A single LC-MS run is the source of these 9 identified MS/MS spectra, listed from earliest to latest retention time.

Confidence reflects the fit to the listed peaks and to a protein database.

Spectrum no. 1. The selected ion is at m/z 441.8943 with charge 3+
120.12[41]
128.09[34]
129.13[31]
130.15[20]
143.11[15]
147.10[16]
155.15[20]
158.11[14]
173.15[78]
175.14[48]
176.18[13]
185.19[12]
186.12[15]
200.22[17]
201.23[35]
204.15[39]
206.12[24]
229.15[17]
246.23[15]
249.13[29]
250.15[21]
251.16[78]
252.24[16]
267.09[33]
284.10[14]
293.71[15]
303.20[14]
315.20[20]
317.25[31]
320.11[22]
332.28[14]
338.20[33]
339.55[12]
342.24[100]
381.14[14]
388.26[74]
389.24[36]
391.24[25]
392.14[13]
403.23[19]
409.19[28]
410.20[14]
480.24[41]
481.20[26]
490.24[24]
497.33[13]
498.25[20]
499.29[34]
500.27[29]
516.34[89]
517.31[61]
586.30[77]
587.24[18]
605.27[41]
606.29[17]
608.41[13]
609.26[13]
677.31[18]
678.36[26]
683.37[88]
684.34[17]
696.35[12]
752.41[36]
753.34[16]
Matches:
1. EHAAAQSLQAAAR [near certain]
Calculated mass: 1322.6691 Da
Matched intensity: 27%
Backbone bonds with an ion: 10 of 12
Protein match: PH domain-containing protein (AB1Y20_021745, A0AB34JLH7)
Residues the ladder does not order: E1-H2, Q6-S7
Fragment matches: 516.34 [y5], 388.26 [y4], 175.14 [y1], 480.24 [b5], 338.20 [b3], 267.09 [b2], 317.25 [y3], 249.13 [b2-H2O], 409.19 [b4], 391.24 [b4-H2O], 315.20 [y6 2+], 677.31 [b7-H2O], 229.15 [y2-NH3], 246.23 [y2], 158.11 [y1-NH3]

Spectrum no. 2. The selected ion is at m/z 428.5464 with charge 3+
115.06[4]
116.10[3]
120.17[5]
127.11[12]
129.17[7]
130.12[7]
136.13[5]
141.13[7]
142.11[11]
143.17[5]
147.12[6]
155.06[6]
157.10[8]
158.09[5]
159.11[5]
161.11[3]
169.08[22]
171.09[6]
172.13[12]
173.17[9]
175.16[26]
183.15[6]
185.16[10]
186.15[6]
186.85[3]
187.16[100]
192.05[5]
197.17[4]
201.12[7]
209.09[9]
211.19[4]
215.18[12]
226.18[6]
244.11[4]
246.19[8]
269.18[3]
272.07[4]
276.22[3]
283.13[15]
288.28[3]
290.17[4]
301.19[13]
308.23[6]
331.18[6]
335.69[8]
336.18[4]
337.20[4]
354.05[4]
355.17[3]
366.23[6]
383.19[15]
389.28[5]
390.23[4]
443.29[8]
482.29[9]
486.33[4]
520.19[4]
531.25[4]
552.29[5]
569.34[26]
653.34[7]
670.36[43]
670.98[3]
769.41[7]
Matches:
1. DVEGNVTSVHAR [near certain]
Calculated mass: 1282.6266 Da
Matched intensity: 46%
Backbone bonds with an ion: 8 of 11
Protein match: glutamate--tRNA ligase (AB1Y20_018074, A0AB34JQQ0)
Residues the ladder does not order: D1-V2, E3-N5
Fragment matches: 187.16 [a2], 670.36 [y6], 175.16 [y1], 569.34 [y5], 383.19 [y3], 215.18 [b2], 482.29 [y4], 246.19 [y2], 157.10 [y1-H2O], 335.69 [y6 2+], 769.41 [y7], 366.23 [y3-NH3], 552.29 [y5-NH3]

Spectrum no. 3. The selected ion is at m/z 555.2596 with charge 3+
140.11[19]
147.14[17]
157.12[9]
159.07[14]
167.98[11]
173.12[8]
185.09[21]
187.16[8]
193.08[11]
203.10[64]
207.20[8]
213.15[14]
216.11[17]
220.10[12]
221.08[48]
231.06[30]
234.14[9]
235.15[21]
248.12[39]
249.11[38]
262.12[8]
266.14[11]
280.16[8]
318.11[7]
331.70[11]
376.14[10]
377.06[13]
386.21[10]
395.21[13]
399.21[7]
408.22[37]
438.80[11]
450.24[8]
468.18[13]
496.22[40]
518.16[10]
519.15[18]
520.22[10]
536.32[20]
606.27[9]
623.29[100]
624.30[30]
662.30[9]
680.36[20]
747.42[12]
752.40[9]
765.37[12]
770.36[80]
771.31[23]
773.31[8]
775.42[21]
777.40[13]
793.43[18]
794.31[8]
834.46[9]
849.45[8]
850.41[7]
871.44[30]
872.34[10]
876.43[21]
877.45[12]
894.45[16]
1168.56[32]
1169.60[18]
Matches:
1. TEQHPSLTFSQC[Carbamidomethyl]TK [near certain]
Calculated mass: 1662.7672 Da
Matched intensity: 61%
Backbone bonds with an ion: 9 of 13
Protein match: cellulose 1,4-beta-cellobiosidase (non-reducing end) (AB1Y20_002303, A0AB34JAQ8)
Residues the ladder does not order: T1-E2, Q3-H4, P5-S6, S10-Q11
Fragment matches: 623.29 [y5], 770.36 [y6], 203.10 [a2], 496.22 [b4], 248.12 [y2], 408.22 [y3], 1168.56 [y10], 231.06 [b2], 871.44 [y7], 624.30 [y5 isotope], 771.31 [y6 isotope], 775.42 [b7-H2O], 876.43 [b8-H2O], 680.36 [b6], 536.32 [y4 or y9 2+], 793.43 [b7], 1169.60 [y10 isotope], 147.14 [y1], 894.45 [b8], 213.15 [b2-H2O], 877.45 [b8-H2O isotope], 438.80 [b8-H2O 2+], 872.34 [y7 isotope], 662.30 [b6-H2O], 606.27 [y5-NH3], 752.40 [y6-H2O], 794.31 [b7 isotope]

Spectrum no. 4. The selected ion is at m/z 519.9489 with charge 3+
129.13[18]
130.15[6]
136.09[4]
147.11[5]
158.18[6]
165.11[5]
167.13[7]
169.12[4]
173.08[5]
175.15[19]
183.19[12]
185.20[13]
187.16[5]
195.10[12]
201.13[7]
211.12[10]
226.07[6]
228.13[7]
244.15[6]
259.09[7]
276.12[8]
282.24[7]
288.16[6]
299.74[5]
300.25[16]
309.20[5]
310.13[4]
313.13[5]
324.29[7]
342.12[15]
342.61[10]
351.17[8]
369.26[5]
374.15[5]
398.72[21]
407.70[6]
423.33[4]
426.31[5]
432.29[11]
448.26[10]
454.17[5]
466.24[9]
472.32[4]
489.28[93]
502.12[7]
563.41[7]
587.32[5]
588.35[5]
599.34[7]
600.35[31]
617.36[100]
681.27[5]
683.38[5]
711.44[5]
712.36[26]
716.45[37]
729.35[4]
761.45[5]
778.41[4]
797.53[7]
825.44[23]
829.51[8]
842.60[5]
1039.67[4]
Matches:
1. QM[Oxidation]DKPILVQGGSLR [near certain]
Calculated mass: 1556.8345 Da
Matched intensity: 53%
Backbone bonds with an ion: 9 of 13
Protein match: Beta-mannosidase (AB1Y20_017481, A0AB34JNF7)
Residues the ladder does not order: Q1-M2, D3-K4, P5-I6, G11-S12
Fragment matches: 617.36 [y6], 489.28 [y5], 716.45 [y7], 600.35 [y6-NH3], 712.36 [b6-NH3], 825.44 [b7-NH3], 175.15 [y1], 432.29 [y4], 276.12 [b2], 829.51 [y8], 259.09 [b2-NH3], 288.16 [y2], 374.15 [b3-NH3], 711.44 [b6-H2O], 842.60 [b7], 729.35 [b6], 1039.67 [y10]

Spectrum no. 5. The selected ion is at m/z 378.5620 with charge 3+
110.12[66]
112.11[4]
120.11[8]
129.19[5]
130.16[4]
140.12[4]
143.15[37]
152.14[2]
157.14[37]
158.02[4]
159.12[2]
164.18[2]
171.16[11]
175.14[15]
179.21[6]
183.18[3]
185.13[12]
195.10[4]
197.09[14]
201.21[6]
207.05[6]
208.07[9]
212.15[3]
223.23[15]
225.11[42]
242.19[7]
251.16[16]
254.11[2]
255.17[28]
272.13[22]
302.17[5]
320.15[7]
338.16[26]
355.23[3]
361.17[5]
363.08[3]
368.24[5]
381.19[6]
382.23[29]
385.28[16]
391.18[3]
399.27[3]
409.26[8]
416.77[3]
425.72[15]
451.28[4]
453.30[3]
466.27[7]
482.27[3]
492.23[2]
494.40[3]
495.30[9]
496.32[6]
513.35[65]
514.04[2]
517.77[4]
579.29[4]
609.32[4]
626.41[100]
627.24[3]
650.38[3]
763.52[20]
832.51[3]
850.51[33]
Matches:
1. VALSHLQLPR [near certain]
Calculated mass: 1132.6717 Da
Matched intensity: 60%
Backbone bonds with an ion: 8 of 9
Protein match: Acetyl-CoA carboxylase (AB1Y20_014521, A0AB34IBJ9)
Residues the ladder does not order: V1-A2
Fragment matches: 626.41 [y5], 110.12 [imm H], 513.35 [y4], 157.14 [y1-H2O], 143.15 [a2], 850.51 [y7], 382.23 [y6 2+], 272.13 [y2], 763.52 [y6], 385.28 [y3], 425.72 [y7 2+], 175.14 [y1], 171.16 [b2], 495.30 [y4-H2O], 368.24 [y3-NH3], 627.24 [y5 isotope], 482.27 [y8 2+], 832.51 [y7-H2O]

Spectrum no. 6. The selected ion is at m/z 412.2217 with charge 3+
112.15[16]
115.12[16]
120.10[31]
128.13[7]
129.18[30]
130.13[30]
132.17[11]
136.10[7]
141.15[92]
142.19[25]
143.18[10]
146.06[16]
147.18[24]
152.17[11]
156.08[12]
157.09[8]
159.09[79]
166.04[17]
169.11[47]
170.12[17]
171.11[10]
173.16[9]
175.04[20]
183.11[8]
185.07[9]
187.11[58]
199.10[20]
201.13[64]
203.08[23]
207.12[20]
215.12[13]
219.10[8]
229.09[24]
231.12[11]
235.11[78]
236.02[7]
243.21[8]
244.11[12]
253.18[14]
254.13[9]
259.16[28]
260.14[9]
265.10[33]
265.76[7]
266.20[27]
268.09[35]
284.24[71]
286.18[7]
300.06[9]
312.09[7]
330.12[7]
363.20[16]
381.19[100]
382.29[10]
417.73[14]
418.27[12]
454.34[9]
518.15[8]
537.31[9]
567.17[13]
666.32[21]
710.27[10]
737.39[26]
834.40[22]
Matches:
1. ADLTPAVWPHK [near certain]
Calculated mass: 1233.6506 Da
Matched intensity: 39%
Backbone bonds with an ion: 9 of 10
Protein match: UTP--glucose-1-phosphate uridylyltransferase (AB1Y20_007697, A0AB34IXM8)
Residues the ladder does not order: A1-D2
Fragment matches: 381.19 [y3], 159.09 [imm W], 284.24 [y2], 201.13 [b4 2+], 187.11 [b2], 129.18 [y1-H2O], 737.39 [y6], 147.18 [y1], 834.40 [y7], 666.32 [y5], 363.20 [y3-H2O], 417.73 [y7 2+], 567.17 [y4], 382.29 [y3 isotope], 300.06 [b3]

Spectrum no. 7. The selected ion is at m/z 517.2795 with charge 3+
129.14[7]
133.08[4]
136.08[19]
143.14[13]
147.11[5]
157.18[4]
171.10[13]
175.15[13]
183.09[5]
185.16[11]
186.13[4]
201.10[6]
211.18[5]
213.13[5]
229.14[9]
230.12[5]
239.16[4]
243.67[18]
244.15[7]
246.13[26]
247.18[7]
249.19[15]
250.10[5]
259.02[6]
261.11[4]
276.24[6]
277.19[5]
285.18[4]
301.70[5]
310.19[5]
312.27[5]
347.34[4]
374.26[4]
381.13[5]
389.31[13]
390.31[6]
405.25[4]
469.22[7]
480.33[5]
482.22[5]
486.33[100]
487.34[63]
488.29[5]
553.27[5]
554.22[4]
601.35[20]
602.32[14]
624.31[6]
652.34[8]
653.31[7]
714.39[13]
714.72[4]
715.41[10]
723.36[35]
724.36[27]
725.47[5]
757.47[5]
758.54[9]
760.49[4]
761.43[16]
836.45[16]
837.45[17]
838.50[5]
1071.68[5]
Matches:
1. VAATHGDAILDPLTR [near certain]
Calculated mass: 1548.8260 Da
Matched intensity: 39%
Backbone bonds with an ion: 10 of 14
Protein match: Amidophosphoribosyltransferase (AB1Y20_022375, A0AB34JIM6)
Residues the ladder does not order: V1-A2, A3-H5, G6-D7
Fragment matches: 486.33 [y4], 723.36 [b8], 601.35 [y5], 243.67 [y4 2+], 836.45 [b9], 389.31 [y3], 143.14 [a2], 714.39 [y6], 171.10 [b2], 175.15 [y1], 652.34 [b7], 276.24 [y2], 480.33 [b5], 157.18 [y1-H2O]

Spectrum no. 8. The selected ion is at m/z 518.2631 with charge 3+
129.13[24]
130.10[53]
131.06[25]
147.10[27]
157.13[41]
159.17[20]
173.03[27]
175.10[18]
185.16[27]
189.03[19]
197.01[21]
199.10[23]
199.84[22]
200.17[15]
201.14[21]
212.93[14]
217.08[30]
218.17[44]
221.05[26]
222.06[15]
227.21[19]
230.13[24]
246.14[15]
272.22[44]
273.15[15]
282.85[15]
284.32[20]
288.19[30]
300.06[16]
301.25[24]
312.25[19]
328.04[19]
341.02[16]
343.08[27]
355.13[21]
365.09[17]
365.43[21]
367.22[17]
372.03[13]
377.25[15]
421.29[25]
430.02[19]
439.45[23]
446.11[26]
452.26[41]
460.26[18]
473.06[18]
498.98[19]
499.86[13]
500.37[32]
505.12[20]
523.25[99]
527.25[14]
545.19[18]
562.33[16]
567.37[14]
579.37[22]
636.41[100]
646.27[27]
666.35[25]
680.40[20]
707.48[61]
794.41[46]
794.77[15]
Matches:
1. TDTQAELSALASFAK [near certain]
Calculated mass: 1551.7781 Da
Matched intensity: 39%
Backbone bonds with an ion: 11 of 14
Residues the ladder does not order: T1-D2, T3-Q4, A5-E6
Fragment matches: 636.41 [y6], 523.25 [y5], 707.48 [y7], 130.10 [y1-NH3], 794.41 [y8], 218.17 [y2], 452.26 [y4], 217.08 [b2], 646.27 [b6], 147.10 [y1], 446.11 [b4], 129.13 [y1-H2O], 199.10 [b2-H2O], 201.14 [y2-NH3], 365.09 [y3]

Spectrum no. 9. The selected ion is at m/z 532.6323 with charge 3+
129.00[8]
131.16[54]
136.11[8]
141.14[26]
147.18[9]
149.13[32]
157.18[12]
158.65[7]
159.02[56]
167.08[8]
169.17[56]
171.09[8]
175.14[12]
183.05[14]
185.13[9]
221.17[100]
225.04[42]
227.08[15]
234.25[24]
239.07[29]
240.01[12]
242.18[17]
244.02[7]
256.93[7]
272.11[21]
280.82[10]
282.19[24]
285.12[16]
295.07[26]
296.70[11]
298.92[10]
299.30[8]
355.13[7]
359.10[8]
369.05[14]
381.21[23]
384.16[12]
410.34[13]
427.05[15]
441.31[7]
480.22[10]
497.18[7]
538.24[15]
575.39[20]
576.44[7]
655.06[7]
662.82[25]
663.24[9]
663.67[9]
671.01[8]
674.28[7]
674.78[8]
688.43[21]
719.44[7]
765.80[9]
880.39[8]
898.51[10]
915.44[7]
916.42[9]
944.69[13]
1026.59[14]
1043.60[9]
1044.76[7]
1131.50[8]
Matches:
1. SALPALQQVLGHFSK [near certain]
Calculated mass: 1594.8831 Da
Matched intensity: 35%
Backbone bonds with an ion: 10 of 14
Protein match: PDZ domain-containing protein (AB1Y20_012780, A0AB34IKC4)
Residues the ladder does not order: S1-A2, A5-L6, Q8-V9, G11-H12
Fragment matches: 159.02 [b2], 131.16 [a2], 141.14 [b2-H2O], 662.82 [y12 2+], 234.25 [y2], 381.21 [y3], 272.11 [b3], 688.43 [y6], 575.39 [y5], 369.05 [b4], 480.22 [y13 3+], 898.51 [y8-NH3], 147.18 [y1], 1043.60 [y9], 129.00 [y1-H2O], 576.44 [y5 isotope], 244.02 [a3], 1044.76 [y9 isotope], 719.44 [y13 2+], 915.44 [y8]

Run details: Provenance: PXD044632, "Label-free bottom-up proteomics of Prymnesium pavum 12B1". Sample organism: Prymnesium parvum. The sample: strain: 12B1; material: lyophilized cell pellet; extract: tryptic peptides (urea/SDS lysate). enzyme=trypsin. Recorded with HCD fragmentation (instrument: Orbitrap Fusion). Fragment tolerance: 0.5 m/z.